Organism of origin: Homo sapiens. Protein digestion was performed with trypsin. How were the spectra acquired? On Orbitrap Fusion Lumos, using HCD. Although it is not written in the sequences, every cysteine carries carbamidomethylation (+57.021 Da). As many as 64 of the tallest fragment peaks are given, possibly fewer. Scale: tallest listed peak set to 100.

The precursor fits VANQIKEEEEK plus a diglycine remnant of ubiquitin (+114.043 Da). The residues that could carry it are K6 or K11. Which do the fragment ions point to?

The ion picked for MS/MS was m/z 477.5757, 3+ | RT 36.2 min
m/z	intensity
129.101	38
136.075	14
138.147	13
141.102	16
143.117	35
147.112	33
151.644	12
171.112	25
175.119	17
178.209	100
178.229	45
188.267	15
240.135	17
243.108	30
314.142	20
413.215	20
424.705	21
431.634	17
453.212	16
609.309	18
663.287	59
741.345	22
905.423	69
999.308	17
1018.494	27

Answer: K6 (VANQIK(gg)EEEEK). The modification must be on K6, not on K11, to fit y1 at 147.112 and y5 at 663.287.

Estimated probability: 0.99
Identified fragments: y6 at 905.423; y5 at 663.287; y1-H2O at 129.101; a2 at 143.117; y1 at 147.112; y7 at 1018.494; b2 at 171.112; b4 at 413.215; ANQ internal at 314.142; y6++ at 453.212